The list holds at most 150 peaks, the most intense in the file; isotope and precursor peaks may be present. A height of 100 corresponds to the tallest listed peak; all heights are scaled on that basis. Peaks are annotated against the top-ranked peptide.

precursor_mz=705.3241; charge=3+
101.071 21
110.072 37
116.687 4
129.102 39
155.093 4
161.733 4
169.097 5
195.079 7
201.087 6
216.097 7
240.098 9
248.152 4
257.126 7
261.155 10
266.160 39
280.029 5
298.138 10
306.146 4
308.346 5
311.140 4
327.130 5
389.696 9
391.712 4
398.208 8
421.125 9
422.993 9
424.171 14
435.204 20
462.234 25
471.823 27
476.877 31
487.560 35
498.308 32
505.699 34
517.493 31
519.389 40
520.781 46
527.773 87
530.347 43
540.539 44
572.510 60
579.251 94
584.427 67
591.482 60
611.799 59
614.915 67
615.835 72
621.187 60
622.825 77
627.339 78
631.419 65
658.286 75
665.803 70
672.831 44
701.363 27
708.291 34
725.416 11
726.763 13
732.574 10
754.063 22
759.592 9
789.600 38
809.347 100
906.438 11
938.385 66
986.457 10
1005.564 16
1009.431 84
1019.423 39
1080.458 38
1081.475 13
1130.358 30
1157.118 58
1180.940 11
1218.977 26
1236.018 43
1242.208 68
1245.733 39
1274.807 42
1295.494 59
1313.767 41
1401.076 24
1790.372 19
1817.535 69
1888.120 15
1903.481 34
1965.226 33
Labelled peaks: 261.155 is y2, 435.204 is y3, 579.251 is y5, 708.291 is y6, 809.347 is y7, 938.385 is y8, 1009.431 is y9, 1080.458 is y10, 266.160 is b2, 389.696 is b7 2+, 906.438 is b8, 129.102 is y1-H2O, 248.152 is b2-H2O, 101.071 is Imm-Q, 110.072 is Imm-H
Sequence: HKPAESQQQAAETEGSC[+71.0371]NK (90%)
Theoretical neutral mass: 2112.9494 Da | Bond coverage: 11 of 18 | Species: Trypanosoma brucei | Order not fixed by the main ion series: H1-K2, P3-Q7, G15-S16, N18-K19

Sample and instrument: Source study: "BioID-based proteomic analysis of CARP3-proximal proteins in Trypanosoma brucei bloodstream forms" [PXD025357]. Species sampled: Trypanosoma brucei. Sample details: material: cells; time: bloodstream form. The proteins underwent trypsin digestion. Instrument for these spectra: Q Exactive. These are deconvoluted peaks, so an ion of higher charge, the precursor included, can appear at its 1+ m/z.